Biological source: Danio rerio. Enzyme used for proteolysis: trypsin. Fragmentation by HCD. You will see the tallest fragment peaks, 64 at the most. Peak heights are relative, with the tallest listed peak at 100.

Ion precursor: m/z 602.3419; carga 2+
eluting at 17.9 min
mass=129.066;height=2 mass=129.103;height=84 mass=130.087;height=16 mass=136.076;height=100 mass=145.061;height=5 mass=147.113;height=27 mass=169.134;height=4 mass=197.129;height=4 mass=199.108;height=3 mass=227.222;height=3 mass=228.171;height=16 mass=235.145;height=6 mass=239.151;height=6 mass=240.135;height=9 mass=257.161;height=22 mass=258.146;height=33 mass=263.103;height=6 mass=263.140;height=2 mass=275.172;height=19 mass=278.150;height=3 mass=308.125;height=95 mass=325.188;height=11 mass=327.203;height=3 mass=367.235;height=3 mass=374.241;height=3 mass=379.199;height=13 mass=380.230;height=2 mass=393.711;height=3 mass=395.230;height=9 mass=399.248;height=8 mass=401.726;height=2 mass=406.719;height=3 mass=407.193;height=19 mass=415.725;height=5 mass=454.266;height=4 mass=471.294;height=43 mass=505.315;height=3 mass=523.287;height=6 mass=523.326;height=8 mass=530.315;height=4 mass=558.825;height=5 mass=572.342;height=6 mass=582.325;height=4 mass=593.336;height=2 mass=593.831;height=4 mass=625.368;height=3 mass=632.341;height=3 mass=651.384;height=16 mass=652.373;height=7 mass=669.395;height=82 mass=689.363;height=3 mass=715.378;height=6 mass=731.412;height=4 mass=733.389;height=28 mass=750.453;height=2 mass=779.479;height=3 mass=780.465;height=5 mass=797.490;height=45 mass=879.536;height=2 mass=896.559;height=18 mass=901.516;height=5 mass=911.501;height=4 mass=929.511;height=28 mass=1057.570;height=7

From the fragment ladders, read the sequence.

The uncharged mass of the precursor at m/z 602.3419 (2+) is 1202.669 Da.

y series, read from the C-terminus, starting from water plus a proton (19.018):
y1 147.113: +128.095 = K
y2 275.172: +128.059 = Q
y3 374.241: +99.069 = V
y4 471.294: +97.053 = P
y5 572.342: +101.048 = T
y6 669.395: +97.053 = P
y7 797.490: +128.095 = K
y8 896.559: +99.069 = V
Delta (MH+ - last y): 307.12 = a gap that this step does not resolve

b ions: N-terminus first, starting mass one proton (1.007):
b2 145.061: +144.054 = possibly G + S
b3 308.125: +163.064 = Y
b4 407.193: +99.068 = V
b6 632.341: +225.148 = possibly K + P
b7 733.389: +101.048 = T
b9 929.511: +196.122 = possibly P + V
b10 1057.570: +128.059 = Q
Spacing between the final b ion and MH+ minus water: 128.10 = K

Combined: [144.054 Da]YVKPTPVQK. These steps give only the mass of each gap.

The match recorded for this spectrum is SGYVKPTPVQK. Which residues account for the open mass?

The gap of 144.054 is SG, calculated 144.053.
Its calculated mass is 1202.666 Da, and the precursor gives 1202.669.

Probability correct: 0.99
Annotation: 136.076 is Imm-Y, 308.125 is b3, 129.103 is y1-H2O, 669.395 is y6, 797.490 is y7, 471.294 is y4, 258.146 is y2-NH3, 733.389 is b7, 929.511 is b9, 147.113 is y1, 257.161 is y2-H2O, 407.193 is b4, 275.172 is y2, 896.559 is y8, 130.087 is y1-NH3, 228.171 is internal VK, 651.384 is y6-H2O, 379.199 is a4, 325.188 is internal PVQ, 395.230 is internal PTPV, 399.248 is y7++, 652.373 is y6-NH3, 1057.570 is b10, 572.342 is y5, 235.145 is internal YV-CO, 715.378 is b7-H2O, 523.287 is internal PTPVQ, 558.825 is y10++, 780.465 is y7-NH3, 145.061 is b2, 901.516 is a9, 415.725 is b8++, 169.134 is internal PV-CO, 530.315 is y9++, 911.501 is b9-H2O, 197.129 is internal PV, 593.831 is p-NH3++, 454.266 is y4-NH3, 374.241 is y3, 406.719 is b8-H2O++, 199.108 is internal PT, 632.341 is b6, 327.203 is internal KPT, 779.479 is y7-H2O, 879.536 is y8-NH3, 263.140 is internal YV, 593.336 is p-H2O++